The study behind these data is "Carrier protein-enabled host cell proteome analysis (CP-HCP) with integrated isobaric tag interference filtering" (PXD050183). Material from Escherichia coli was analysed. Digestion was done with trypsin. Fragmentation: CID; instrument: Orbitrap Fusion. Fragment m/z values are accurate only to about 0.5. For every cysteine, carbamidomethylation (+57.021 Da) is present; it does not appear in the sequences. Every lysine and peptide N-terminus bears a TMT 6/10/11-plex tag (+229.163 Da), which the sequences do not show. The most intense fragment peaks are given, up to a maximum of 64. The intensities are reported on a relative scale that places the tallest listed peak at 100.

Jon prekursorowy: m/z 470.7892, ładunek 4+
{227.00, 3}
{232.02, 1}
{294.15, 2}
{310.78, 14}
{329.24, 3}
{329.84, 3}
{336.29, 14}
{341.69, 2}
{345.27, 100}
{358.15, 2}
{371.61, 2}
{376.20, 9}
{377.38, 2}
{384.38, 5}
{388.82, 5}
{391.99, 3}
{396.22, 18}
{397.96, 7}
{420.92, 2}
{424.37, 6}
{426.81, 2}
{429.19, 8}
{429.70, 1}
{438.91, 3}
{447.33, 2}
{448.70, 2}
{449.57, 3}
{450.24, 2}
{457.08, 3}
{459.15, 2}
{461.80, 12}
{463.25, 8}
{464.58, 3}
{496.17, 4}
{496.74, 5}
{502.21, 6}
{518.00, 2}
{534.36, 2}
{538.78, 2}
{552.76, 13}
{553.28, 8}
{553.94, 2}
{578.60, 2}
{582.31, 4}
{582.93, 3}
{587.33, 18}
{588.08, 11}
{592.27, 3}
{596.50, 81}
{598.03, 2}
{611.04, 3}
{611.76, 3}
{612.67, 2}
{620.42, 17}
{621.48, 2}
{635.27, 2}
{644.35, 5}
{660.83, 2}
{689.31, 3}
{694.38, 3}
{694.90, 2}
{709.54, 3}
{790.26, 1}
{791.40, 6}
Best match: HILIAVDLSPESK
Chance of being right: 0.99
Next best: nothing close
Chemical formula: C80[13C]8H148N18[15N]2O24
Error: +4.9 ppm
Intensity explained: 51%
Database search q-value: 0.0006
From protein: Universal stress protein A (uspA, P0AED2)
Protein positions: 5-17
Neutral mass: 1879.128 Da
Fragment matches: 376.20 y1 | 463.25 y2 | 592.27 y3 | 689.31 y4 | 345.27 y4^2 | 644.35 y10^2 | 438.91 b6^2 | 553.28 b8^2 | 596.50 b9^2 | 709.54 b11^2 | 587.33 b9-H2O^2 | 377.38 y1+i